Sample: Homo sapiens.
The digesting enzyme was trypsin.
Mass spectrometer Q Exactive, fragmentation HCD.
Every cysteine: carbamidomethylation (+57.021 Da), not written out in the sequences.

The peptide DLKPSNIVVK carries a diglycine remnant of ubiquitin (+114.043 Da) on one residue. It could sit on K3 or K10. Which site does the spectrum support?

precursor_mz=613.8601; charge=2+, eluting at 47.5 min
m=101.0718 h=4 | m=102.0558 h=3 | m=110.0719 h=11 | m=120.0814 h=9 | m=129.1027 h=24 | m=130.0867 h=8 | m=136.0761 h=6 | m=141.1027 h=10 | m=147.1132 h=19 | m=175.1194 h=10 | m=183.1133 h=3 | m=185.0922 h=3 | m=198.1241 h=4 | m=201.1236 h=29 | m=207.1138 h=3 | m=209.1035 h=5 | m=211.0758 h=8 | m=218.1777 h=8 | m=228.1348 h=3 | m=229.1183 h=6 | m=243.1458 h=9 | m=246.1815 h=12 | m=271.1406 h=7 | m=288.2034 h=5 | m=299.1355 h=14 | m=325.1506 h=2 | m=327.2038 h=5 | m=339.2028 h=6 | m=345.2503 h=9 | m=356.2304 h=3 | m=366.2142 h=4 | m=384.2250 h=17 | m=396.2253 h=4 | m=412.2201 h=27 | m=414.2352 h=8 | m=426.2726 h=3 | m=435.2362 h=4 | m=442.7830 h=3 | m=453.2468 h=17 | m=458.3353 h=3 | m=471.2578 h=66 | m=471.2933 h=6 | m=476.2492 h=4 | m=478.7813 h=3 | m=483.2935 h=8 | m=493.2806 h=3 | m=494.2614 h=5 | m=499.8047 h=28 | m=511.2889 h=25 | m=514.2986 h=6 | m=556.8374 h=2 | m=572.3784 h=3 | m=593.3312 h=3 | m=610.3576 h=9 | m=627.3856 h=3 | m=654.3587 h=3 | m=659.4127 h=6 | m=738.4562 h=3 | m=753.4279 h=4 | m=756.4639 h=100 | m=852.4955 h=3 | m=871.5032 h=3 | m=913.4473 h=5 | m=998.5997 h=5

The modification sits at K3, so the peptide is DLK[GG]PSNIVVK. Checked against y1 at 147.1132, b3 at 471.2578 and y7 at 756.4639: K3 fits, no fit for K10.

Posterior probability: 99%
Interpreted peaks: 129.10 y1-H2O; 130.09 y1-NH3; 147.11 y1; 185.09 internal PS; 201.12 a2; 228.13 internal NI; 229.12 b2; 246.18 y2; 299.14 internal PSN; 327.20 internal NIV; 345.25 y3; 356.23 internal LK[GG]; 412.22 internal PSNI; 414.24 internal SNIV; 426.27 internal NIVV; 453.25 b3-H2O; 458.34 y4; 471.26 b3; 499.80 y8^2+; 511.29 internal PSNIV; 572.38 y5; 610.36 internal PSNIVV; 659.41 y6; 738.46 y7-H2O; 756.46 y7; 998.60 y8